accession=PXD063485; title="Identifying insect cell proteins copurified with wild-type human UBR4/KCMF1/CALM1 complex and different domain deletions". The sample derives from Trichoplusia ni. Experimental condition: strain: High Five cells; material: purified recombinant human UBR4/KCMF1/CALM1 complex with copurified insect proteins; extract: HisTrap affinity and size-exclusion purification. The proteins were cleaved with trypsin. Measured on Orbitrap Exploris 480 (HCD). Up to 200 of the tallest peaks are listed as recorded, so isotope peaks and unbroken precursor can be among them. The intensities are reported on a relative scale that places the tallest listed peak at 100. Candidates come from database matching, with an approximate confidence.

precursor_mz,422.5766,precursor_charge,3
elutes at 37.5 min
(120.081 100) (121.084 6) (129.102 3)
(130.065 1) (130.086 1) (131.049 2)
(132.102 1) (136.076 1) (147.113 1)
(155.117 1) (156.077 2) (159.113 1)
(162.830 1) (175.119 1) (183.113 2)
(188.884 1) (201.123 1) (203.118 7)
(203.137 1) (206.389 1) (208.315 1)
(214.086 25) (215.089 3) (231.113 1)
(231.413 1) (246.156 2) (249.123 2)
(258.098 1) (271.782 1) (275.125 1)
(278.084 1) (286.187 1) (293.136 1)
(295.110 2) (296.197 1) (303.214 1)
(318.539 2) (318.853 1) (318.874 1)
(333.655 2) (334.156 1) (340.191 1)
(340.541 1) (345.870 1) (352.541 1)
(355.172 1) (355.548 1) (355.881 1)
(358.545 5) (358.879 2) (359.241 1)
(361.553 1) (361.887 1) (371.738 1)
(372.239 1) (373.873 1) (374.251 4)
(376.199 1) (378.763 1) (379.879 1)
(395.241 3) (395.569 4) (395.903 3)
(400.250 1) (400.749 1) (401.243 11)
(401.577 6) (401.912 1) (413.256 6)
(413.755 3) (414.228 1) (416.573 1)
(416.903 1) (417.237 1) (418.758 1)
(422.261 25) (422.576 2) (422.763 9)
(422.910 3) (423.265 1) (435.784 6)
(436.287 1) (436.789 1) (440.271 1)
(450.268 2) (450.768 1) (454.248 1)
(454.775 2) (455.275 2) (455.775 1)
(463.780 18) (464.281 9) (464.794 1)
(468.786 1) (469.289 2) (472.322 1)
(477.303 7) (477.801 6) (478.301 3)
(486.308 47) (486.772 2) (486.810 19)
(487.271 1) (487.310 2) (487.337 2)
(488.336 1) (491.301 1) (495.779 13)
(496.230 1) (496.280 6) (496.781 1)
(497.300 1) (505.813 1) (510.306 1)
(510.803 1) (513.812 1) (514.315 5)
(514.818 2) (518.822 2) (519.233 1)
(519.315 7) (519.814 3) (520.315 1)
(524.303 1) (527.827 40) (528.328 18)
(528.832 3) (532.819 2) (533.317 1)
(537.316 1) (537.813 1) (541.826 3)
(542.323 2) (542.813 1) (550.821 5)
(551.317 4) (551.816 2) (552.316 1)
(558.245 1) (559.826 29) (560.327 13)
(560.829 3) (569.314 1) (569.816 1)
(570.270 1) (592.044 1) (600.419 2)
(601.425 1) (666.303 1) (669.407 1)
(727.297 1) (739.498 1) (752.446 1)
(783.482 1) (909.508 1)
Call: FM(+15.99)TNRLLARK (confidence 99%)
PTMs: oxidation on M2
Chemical formula: C55H96N18O14S
Theoretical neutral mass: 1264.7074 Da
Bond coverage: 9 of 9
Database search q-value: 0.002
Species: Trichoplusia ni
Fragment matches: 120.081 (imm F), 121.084 (imm F isotope), 129.102 (y1-H2O), 130.086 (y1-NH3), 147.113 (y1), 231.113 (b2-CH4SO), 286.187 (y2-NH3), 295.110 (b2), 303.214 (y2), 333.655 (b5²⁺), 334.156 (b5²⁺ isotope), 374.251 (y3), 378.763 (y6²⁺), 401.243 (prec-CH4SO³⁺), 401.577 (prec-CH4SO³⁺ isotope), 401.912 (prec-CH4SO³⁺ 2nd isotope), 416.573 (prec-H2O³⁺), 416.903 (prec-H2O³⁺ isotope), 417.237 (prec-H2O³⁺ 2nd isotope), 422.576 (prec³⁺), 422.910 (prec³⁺ isotope), 435.784 (y7²⁺), 436.287 (y7²⁺ isotope), 436.789 (y7²⁺ 2nd isotope), 477.303 (y8-H2O²⁺), 477.801 (y8-H2O²⁺ isotope), 478.301 (y8-H2O²⁺ 2nd isotope), 486.308 (y8²⁺), 486.810 (y8²⁺ isotope), 487.310 (y8²⁺ 2nd isotope), 487.337 (y4), 488.336 (y4 isotope), 519.233 (internal M(+15.99)TNR), 527.827 (y9-CH4SO²⁺), 528.328 (y9-CH4SO²⁺ isotope), 528.832 (y9-CH4SO²⁺ 2nd isotope), 550.821 (y9-H2O²⁺), 559.826 (y9²⁺), 560.327 (y9²⁺ isotope), 560.829 (y9²⁺ 2nd isotope), 600.419 (y5), 601.425 (y5 isotope), 666.303 (b5), 739.498 (y6-NH3)